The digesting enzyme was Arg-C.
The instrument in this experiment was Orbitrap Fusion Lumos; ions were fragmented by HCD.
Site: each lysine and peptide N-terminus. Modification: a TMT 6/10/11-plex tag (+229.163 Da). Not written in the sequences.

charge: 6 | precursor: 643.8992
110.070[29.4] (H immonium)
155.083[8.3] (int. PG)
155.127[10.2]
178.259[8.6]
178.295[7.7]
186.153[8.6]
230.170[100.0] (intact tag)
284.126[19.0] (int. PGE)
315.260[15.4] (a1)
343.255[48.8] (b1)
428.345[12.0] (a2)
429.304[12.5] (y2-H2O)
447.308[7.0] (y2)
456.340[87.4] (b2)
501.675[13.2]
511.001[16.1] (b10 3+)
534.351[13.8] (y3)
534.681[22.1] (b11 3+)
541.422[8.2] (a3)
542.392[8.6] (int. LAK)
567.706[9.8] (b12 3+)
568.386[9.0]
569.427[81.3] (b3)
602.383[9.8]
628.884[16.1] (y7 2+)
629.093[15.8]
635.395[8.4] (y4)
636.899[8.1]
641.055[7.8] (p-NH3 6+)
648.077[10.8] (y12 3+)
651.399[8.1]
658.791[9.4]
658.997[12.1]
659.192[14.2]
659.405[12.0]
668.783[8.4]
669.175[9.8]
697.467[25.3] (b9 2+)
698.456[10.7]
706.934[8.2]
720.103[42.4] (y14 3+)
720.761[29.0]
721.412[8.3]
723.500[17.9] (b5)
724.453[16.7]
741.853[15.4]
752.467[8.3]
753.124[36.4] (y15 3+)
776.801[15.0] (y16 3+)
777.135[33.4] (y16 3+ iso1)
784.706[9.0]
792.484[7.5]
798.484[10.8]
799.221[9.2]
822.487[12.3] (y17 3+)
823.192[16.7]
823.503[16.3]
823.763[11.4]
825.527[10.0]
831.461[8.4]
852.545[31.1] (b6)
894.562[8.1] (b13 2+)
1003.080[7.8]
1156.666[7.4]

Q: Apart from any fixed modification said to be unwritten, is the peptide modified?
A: Modifications to report: none.

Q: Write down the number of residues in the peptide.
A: 26 amino acid residues.

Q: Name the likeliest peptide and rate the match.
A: LLLPGELAKHAVSEGTKAVTKYTSAK
Reliability: 0.99